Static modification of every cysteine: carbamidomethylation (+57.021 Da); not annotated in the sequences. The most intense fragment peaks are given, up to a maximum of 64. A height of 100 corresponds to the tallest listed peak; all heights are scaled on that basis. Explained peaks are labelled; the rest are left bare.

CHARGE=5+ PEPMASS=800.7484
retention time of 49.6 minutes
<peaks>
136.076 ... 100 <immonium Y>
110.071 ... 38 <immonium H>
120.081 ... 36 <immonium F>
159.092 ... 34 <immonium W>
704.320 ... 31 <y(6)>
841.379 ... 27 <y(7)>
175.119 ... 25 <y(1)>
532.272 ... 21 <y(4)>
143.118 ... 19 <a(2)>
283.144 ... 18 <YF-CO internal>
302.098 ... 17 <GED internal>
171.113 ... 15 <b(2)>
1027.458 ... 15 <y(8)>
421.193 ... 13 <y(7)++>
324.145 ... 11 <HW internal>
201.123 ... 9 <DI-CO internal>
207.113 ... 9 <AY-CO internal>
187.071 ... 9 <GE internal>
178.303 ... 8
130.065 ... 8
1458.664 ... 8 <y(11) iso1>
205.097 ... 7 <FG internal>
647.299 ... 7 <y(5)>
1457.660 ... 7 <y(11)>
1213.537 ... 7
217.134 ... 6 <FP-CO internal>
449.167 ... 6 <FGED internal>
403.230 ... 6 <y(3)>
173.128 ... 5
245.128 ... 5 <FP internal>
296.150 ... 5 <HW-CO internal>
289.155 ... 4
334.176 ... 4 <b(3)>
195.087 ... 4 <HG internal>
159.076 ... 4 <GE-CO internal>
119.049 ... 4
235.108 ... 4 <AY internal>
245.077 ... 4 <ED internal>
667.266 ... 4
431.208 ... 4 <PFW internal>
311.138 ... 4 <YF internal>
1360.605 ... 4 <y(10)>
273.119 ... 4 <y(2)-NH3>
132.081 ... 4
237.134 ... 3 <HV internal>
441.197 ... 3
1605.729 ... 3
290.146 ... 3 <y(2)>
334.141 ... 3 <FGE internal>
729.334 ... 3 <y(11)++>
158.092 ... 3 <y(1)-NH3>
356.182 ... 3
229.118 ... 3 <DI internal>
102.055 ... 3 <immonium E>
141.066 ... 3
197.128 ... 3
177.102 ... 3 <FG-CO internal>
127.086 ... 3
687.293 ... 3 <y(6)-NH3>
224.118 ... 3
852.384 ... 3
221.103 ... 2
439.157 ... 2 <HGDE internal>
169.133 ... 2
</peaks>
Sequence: VAYFGEDIGM(ox)NSHHVHWHM(ox)DFPFWWHGDEIDR, 90%
Modifications: oxidation on M10 and oxidation on M19
Elemental formula: C184H239N49O50S2
Calculated monoisotopic mass: 3998.7107 Da
Cleavages seen: 12 of 31
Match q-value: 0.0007
Observed mass: 3998.706 Da

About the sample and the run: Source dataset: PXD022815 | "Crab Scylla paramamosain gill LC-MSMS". The sample comes from Scylla paramamosain. Digestion enzyme: trypsin. Fragment spectra were generated by HCD and measured on Orbitrap Fusion Lumos.